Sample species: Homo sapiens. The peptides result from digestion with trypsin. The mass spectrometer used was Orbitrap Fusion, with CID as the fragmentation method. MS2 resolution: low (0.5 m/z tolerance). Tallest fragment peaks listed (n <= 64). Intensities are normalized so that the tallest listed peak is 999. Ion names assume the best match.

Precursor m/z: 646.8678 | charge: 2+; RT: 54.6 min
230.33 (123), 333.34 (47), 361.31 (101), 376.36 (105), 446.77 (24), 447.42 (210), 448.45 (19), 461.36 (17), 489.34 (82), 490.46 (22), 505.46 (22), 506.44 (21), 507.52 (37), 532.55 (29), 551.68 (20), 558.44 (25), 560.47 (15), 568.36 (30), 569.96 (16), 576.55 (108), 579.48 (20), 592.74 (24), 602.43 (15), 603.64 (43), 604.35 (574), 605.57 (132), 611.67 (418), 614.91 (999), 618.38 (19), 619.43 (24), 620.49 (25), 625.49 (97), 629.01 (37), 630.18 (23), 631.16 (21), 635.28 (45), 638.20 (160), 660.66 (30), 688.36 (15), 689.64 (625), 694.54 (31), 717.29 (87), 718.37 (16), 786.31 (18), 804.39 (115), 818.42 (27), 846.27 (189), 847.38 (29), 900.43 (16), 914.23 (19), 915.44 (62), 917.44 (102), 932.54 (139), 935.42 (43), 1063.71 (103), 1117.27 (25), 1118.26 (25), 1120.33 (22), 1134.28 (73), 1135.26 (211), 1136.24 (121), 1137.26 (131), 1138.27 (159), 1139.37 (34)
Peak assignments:
y1 +K[+229.1629]: 376.36
y2 +L: 489.34
y3 +D: 604.35
y4 +I: 717.29
y5 +E: 846.27
b2 +[+229.1629]-GC[+57.0215]: 447.42
b3 +E: 576.55
b4 +I: 689.64
b5 +D: 804.39
b6 +L: 917.44
b3-H2O: 558.44
precursor-H2O(2+): 638.20
b2 iso1: 448.45
y2 iso1: 490.46
y4 iso1: 718.37
y5 iso1: 847.38
Peptide call: [+229.1629]-GC[+57.0215]EIDLK[+229.1629] [95%]
Chemical formula: C50[13C]8H99N11[15N]2O17S; Theoretical neutral mass: 1291.7212 Da; Share of listed intensity explained: 40%; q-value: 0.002; From protein: Rho guanine nucleotide exchange factor 40 (ARHGEF40, Q8TER5)